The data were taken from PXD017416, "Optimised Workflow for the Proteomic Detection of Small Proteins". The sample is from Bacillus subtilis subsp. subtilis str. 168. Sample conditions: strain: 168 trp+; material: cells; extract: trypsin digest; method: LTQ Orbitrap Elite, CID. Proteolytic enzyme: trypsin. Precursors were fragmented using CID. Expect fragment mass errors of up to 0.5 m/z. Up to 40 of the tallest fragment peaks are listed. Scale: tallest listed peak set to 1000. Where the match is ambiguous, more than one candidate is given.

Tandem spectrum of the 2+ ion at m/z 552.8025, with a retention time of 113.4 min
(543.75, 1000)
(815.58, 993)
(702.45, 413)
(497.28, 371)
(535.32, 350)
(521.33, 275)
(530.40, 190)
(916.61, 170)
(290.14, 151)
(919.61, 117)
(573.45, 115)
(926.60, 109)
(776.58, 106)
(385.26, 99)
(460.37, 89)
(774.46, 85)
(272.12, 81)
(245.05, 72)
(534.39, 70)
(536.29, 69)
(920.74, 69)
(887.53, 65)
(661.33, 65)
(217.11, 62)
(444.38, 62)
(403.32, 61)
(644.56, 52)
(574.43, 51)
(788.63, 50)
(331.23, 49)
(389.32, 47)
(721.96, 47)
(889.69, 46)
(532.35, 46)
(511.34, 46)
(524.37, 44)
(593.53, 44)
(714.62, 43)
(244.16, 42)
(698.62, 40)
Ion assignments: y3 +LAK at 331.23; y4 +I at 444.38; y5 +E at 573.45; y6 +E at 702.45; y7 +L at 815.58; y8 +T at 916.61; b2 +[Carbamidomethyl]-MT at 290.14; b3 +L at 403.32; b4 +E at 532.35; b5 +E at 661.33; b6 +I at 774.46; b7 +L at 887.53; b2-H2O at 272.12; b3-H2O at 385.26; prec-H2O++ at 543.75; y5 13C at 574.43
Likeliest peptide: [Carbamidomethyl]-MTLEEILAK
Est. probability: 0.70
Alternative assignments: M[Carbamidomethyl]TLEEILAK (prob. 0.20)
Protein: NADH dehydrogenase (ahpF, P42974)
Protein positions: 185-193